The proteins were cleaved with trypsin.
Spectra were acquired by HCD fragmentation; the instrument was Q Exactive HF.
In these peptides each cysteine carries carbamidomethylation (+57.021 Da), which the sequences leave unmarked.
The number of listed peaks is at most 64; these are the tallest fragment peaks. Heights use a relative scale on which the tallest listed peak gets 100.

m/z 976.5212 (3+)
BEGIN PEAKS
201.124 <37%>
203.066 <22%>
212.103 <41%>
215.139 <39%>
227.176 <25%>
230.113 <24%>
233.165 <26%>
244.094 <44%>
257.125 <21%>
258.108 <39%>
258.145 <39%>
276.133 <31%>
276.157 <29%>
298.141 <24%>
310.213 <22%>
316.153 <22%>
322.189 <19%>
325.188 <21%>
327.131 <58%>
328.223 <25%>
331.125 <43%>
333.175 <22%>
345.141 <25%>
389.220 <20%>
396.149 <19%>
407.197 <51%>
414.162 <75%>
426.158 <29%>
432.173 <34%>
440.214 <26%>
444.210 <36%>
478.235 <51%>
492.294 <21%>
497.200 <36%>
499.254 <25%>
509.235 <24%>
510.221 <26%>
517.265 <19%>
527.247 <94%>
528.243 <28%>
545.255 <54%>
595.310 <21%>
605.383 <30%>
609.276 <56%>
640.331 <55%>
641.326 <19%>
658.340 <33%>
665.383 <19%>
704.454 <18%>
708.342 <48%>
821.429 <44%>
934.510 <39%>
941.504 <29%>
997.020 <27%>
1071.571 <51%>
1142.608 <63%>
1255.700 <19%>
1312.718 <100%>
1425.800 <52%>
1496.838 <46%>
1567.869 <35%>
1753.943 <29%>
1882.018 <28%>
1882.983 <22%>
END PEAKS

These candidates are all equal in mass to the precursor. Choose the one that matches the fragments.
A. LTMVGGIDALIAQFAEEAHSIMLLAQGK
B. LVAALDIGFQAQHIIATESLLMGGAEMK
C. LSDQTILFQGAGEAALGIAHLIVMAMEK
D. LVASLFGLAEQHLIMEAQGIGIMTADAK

C. A count of matched b and y ions gives 1 for A, 2 for B, 22 for C and 1 for D.

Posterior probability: 99%
Annotated peaks: y12+ at 1312.718, b5-H2O+ at 527.247, y10+ at 1142.608, int. DQT-H2O at 327.131, y5+ at 609.276, b6-H2O+ at 640.331, b5+ at 545.255, y13+ at 1425.800, y4+ at 478.235, y9+ at 1071.571, y3+ at 407.197, y6+ at 708.342, y14+ at 1496.838, int. DQ at 244.094, y7+ at 821.429, int. SDQ at 331.125, int. QT-H2O at 212.103, int. AGE at 258.108, int. TI at 215.139, y2-H2O+ at 258.145, y8+ at 934.510, b2+ at 201.124, b4+ at 444.210, y15+ at 1567.869, int. SDQT at 432.173, b6+ at 658.340, int. FQ at 276.133, y19++ at 941.504, y17+ at 1753.943, y2+ at 276.157, y19+ at 1882.018, y20-NH3++ at 997.020, int. DQT at 345.141, int. IL at 227.176, int. TIL at 328.223, int. QT at 230.113, b3-H2O+ at 298.141, b3+ at 316.153, int. TIL-H2O at 310.213, int. SD at 203.066, int. QGA at 257.125, int. LFQ at 389.220, a5+ at 517.265, y11+ at 1255.700, int. IAH at 322.189